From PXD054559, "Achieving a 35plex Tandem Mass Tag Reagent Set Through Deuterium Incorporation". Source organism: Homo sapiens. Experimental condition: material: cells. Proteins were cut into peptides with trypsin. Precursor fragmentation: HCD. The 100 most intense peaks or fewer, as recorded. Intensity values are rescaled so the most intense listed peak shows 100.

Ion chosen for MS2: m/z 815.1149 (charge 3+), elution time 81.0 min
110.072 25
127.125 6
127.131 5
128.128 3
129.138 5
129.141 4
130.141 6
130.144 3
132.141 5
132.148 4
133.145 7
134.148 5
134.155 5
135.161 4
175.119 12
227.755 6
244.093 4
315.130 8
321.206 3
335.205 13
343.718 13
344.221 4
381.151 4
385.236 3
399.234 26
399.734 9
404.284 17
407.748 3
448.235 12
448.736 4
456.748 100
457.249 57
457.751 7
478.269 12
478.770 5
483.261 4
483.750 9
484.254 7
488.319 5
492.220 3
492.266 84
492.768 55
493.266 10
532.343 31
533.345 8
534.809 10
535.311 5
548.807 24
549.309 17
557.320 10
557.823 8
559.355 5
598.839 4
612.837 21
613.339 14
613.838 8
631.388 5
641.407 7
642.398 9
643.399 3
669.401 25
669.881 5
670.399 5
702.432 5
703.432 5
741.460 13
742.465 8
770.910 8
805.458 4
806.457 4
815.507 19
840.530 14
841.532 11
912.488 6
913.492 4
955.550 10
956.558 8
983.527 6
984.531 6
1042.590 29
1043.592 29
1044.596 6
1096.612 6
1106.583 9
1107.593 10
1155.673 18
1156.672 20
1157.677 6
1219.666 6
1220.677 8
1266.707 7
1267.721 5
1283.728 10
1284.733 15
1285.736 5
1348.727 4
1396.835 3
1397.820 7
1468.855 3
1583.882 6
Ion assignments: 175.119 -> y1; 488.319 -> y4; 559.355 -> y5; 805.458 -> y7; 1106.583 -> y10; 1219.666 -> y11; 404.284 -> b1; 532.343 -> b2; 669.401 -> b3; 335.205 -> b3(2+); 399.234 -> b4(2+); 912.488 -> b5; 456.748 -> b5(2+); 983.527 -> b6; 492.266 -> b6(2+); 1096.612 -> b7; 548.807 -> b7(2+); 612.837 -> b8(2+); 642.398 -> y6-CH4SO; 741.460 -> y7-CH4SO; 840.530 -> y8-CH4SO; 1042.590 -> y10-CH4SO; 1155.673 -> y11-CH4SO; 1283.728 -> y12-CH4SO; 448.235 -> b5-NH3(2+); 483.261 -> b6-H2O(2+); 483.750 -> b6-NH3(2+); 641.407 -> a3; 244.093 -> internal QD; 315.130 -> internal QDA; 381.151 -> internal HQD; 110.072 -> imm(H); 127.125 -> tag reporter; 127.131 -> tag reporter; 128.128 -> tag reporter; 129.138 -> tag reporter; 129.141 -> tag reporter; 130.141 -> tag reporter; 130.144 -> tag reporter; 132.141 -> tag reporter; 132.148 -> tag reporter; 133.145 -> tag reporter; 134.148 -> tag reporter; 134.155 -> tag reporter; 135.161 -> tag reporter; 399.734 -> b4(2+) isotope; 448.736 -> b5-NH3(2+) isotope; 457.249 -> b5(2+) isotope; 457.751 -> b5(2+) 2nd isotope; 484.254 -> b6-NH3(2+) isotope; 492.768 -> b6(2+) isotope; 493.266 -> b6(2+) 2nd isotope; 533.345 -> b2 isotope; 549.309 -> b7(2+) isotope; 613.339 -> b8(2+) isotope; 613.838 -> b8(2+) 2nd isotope; 643.399 -> y6-CH4SO isotope; 670.399 -> b3 isotope; 742.465 -> y7-CH4SO isotope; 806.457 -> y7 isotope; 841.532 -> y8-CH4SO isotope; 913.492 -> b5 isotope; 984.531 -> b6 isotope; 1043.592 -> y10-CH4SO isotope; 1044.596 -> y10-CH4SO 2nd isotope; 1107.593 -> y10 isotope; 1156.672 -> y11-CH4SO isotope; 1157.677 -> y11-CH4SO 2nd isotope; 1220.677 -> y11 isotope; 1284.733 -> y12-CH4SO isotope; 1285.736 -> y12-CH4SO 2nd isotope
Potential peptides:
1) (tmtpro)-VQHQDALQISDVVM(ox)ASLLR 0.99
Mods: a TMTpro tag on the N-terminus and oxidation on M14; Molecular formula: C99[13C]7H180N28[15N]2O33S; Explained intensity: 84%; Bond coverage: 13 of 18; Source protein: Importin subunit beta-1 (KPNB1, Q14974)